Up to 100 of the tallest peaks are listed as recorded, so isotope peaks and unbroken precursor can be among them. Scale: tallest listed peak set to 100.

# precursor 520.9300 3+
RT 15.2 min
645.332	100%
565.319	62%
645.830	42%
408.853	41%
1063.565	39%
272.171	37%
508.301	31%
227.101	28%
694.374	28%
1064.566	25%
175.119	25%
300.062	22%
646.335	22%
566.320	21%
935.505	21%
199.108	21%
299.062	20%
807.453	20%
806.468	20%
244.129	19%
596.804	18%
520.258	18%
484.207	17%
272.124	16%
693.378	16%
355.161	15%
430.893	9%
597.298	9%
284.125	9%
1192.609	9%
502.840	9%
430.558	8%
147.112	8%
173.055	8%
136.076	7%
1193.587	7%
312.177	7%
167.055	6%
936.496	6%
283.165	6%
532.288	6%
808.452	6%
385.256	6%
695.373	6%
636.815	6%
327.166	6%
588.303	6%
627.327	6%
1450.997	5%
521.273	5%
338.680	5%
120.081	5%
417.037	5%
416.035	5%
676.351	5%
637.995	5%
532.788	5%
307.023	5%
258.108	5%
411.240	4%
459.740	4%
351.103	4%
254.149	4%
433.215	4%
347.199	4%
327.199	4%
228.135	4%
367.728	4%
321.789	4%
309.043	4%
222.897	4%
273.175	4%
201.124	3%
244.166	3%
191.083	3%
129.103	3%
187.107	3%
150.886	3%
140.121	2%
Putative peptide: DGVPEGAQ[+0.9840]LQGPVHR, strong, 95%; or DGVPEGAQLQ[+0.9840]GPVHR, very weak, 5%
Modified residues: deamidation on Q8
Monoisotopic mass: 1559.7692 Da
Cleavages seen: 12 of 14
From protein: Y-box-binding protein 3 (YBX3, P16989)
Species: Homo sapiens
Explained peaks for the first candidate:
- 175.12: y1
- 312.18: y2
- 411.24: y3
- 508.30: y4
- 565.32: y5
- 283.17: y5++
- 693.38: y6
- 347.20: y6++
- 806.47: y7
- 935.51: y8
- 1063.57: y10
- 532.29: y10++
- 1192.61: y11
- 596.80: y11++
- 645.33: y12++
- 430.56: y12+++
- 173.06: b2
- 272.12: b3
- 676.35: y6-NH3
- 338.68: y6-NH3++
- 459.74: y8-NH3++
- 588.30: y11-NH3++
- 636.82: y12-NH3++
- 244.13: a3
- 199.11: internal PE-CO
- 227.10: internal PE
- 254.15: internal GVP
- 258.11: internal EGA
- 284.13: internal PEG
- 355.16: internal PEGA
- 484.21: internal PEGAQ[+0.9840]
- 430.89: y12+++ isotope
- 532.79: y10++ isotope
- 566.32: y5 isotope
- 645.83: y12++ isotope
- 646.34: y12++ 2nd isotope
- 1064.57: y10 isotope

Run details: The sample is from Homo sapiens. Recorded for this sample: run type: fraction series; strain: HEK293; material: cells; fraction: 13. Digestion was done with trypsin. The data were collected using HCD fragmentation.